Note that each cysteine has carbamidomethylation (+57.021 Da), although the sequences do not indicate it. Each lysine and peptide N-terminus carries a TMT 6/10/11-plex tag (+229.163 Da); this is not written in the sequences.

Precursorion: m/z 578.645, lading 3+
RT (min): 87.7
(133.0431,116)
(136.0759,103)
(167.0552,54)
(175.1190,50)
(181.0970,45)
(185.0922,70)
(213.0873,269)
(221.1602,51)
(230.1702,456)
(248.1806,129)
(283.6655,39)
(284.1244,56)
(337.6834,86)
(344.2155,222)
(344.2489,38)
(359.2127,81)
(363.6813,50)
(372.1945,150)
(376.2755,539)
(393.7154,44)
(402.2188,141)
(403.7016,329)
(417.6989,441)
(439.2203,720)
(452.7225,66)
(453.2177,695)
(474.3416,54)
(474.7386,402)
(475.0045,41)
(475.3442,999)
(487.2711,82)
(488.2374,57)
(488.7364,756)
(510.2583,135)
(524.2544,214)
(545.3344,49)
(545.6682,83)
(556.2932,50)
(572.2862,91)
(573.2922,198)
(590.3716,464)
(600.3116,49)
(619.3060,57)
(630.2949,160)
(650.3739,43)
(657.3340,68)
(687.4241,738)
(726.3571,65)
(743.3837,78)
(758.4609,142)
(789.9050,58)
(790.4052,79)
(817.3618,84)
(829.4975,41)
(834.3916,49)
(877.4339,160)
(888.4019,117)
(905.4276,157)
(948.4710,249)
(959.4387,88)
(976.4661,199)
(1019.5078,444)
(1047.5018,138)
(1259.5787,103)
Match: RACGCAAAPDVK
How sure: secure, 99%
Lower-ranked matches: none close
Modified residues: only the fixed ones | Theoretical neutral mass: 1732.9118 Da | Explained intensity: 69% | Bond coverage: 8 of 11 | Source protein: Tenascin (TNC, P24821) | Observed mass: 1732.913 Da | Residues the ladder does not order: R1-G4
Fragment matches:
(133.0431,116) "immonium C(cam)"
(136.0759,103) "unassigned"
(167.0552,54) "unassigned"
(175.1190,50) "unassigned"
(181.0970,45) "unassigned"
(185.0922,70) "internal PD-CO"
(213.0873,269) "internal PD"
(221.1602,51) "unassigned"
(230.1702,456) "tag ion"
(248.1806,129) "unassigned"
(283.6655,39) "unassigned"
(284.1244,56) "internal APD"
(337.6834,86) "b(4)^2"
(344.2155,222) "y(4)^2"
(344.2489,38) "unassigned"
(359.2127,81) "unassigned"
(363.6813,50) "unassigned"
(372.1945,150) "unassigned"
(376.2755,539) "y(1)"
(393.7154,44) "unassigned"
(402.2188,141) "unassigned"
(403.7016,329) "unassigned"
(417.6989,441) "b(5)^2"
(439.2203,720) "unassigned"
(452.7225,66) "unassigned"
(453.2177,695) "b(6)^2"
(474.3416,54) "unassigned"
(474.7386,402) "unassigned"
(475.0045,41) "unassigned"
(475.3442,999) "y(2)"
(487.2711,82) "unassigned"
(488.2374,57) "unassigned"
(488.7364,756) "b(7)^2"
(510.2583,135) "unassigned"
(524.2544,214) "b(8)^2"
(545.3344,49) "unassigned"
(545.6682,83) "unassigned"
(556.2932,50) "unassigned"
(572.2862,91) "unassigned"
(573.2922,198) "unassigned"
(590.3716,464) "y(3)"
(600.3116,49) "b(3)-NH3"
(619.3060,57) "unassigned"
(630.2949,160) "b(10)^2"
(650.3739,43) "unassigned"
(657.3340,68) "b(4)-NH3"
(687.4241,738) "y(4)"
(726.3571,65) "unassigned"
(743.3837,78) "unassigned"
(758.4609,142) "y(5)"
(789.9050,58) "unassigned"
(790.4052,79) "unassigned"
(817.3618,84) "b(5)-NH3"
(829.4975,41) "y(6)"
(834.3916,49) "b(5)"
(877.4339,160) "a(6)"
(888.4019,117) "b(6)-NH3"
(905.4276,157) "b(6)"
(948.4710,249) "a(7)"
(959.4387,88) "b(7)-NH3"
(976.4661,199) "b(7)"
(1019.5078,444) "a(8)"
(1047.5018,138) "b(8)"
(1259.5787,103) "b(10)"

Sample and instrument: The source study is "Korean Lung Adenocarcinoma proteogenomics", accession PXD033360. The sample under study is from Homo sapiens. The sample: material: lung tissue; clinical group: never-smoker lung adenocarcinoma without EGFR or ALK alteration; extract: tryptic peptides, high-pH reversed-phase fraction, global proteome; fraction: 12. Proteolytic enzyme: trypsin. Measured on Q Exactive (HCD).